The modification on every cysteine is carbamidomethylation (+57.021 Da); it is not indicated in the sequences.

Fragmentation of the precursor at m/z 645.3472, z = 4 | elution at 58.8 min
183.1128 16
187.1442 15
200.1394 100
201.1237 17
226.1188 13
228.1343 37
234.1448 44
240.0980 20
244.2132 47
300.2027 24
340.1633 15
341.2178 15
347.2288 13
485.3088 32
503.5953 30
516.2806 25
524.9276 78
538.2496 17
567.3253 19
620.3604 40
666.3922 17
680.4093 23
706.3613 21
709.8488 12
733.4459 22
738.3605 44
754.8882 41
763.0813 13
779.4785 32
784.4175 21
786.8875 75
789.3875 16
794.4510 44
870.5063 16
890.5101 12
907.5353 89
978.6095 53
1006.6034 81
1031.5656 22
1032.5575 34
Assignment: NLIARPELVPGGGASEM[Oxidation]HIATTLSK [almost certain]
Mods: oxidation on M17
Calculated monoisotopic mass: 2577.3585 Da
Mass error: +0.5 ppm
Intensity explained: 69%
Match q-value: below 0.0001
Order not shown by the fragments: N1-L2, A4-E7, G12-M17, A20-T22, S24-K25
Assigned peaks: y2 (234.1448); y3 (347.2288); y6 (620.3604); y7 (733.4459); y8 (870.5063); y14 2+ (709.8488); y15 2+ (738.3605); y16 2+ (786.8875); y16 3+ (524.9276); y23 3+ (784.4175); b2 (228.1343); b3 (341.2178); b7 (794.4510); b8 (907.5353); b9 (1006.6034); y15-CH4SO 2+ (706.3613); y16-CH4SO 2+ (754.8882); b8-NH3 (890.5101); a2 (200.1394); a9 (978.6095); int LS-H2O (183.1128); int LS (201.1237); int PGGGA (340.1633)

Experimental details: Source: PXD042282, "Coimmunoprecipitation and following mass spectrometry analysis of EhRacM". Sample origin: Entamoeba histolytica HM-1:IMSS. Sample details: strain: HM-1:IMSS; material: trophozoites; genotype: HA-EhRacM overexpression; treatment: DSP crosslinking; medium: BIS medium; extract: anti-HA co-immunoprecipitation eluate. Peptides were generated by digestion with trypsin. Instrument for these spectra: Orbitrap Fusion Lumos.